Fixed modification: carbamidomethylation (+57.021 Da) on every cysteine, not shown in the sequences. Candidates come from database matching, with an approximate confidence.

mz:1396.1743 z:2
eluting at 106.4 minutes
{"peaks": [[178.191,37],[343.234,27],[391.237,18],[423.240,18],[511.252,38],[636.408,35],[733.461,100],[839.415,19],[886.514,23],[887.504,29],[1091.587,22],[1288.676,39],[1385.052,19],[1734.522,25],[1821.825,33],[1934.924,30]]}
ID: QSVNVESILGNSCDPEEEAPPPVPVK
Assignment confidence: tentative, 60%
Lower-ranked matches: something unlisted [tentative, 40%]
Ion assignments: y3 at 343.234, int(PPPV) at 391.237, b5-NH3 at 511.252, y6 at 636.408, y7 at 733.461, y12 at 1288.676, y17 at 1821.825, y18 at 1934.924

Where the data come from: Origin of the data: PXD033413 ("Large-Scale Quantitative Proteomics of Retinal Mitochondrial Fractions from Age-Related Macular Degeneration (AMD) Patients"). organism=Homo sapiens. Sample details: material: retinal pigment epithelium, organelle-enriched fraction; clinical group: early AMD (Minnesota Grading System stage 2). Proteolysis was carried out with trypsin. The instrument in this experiment was Orbitrap Fusion Lumos.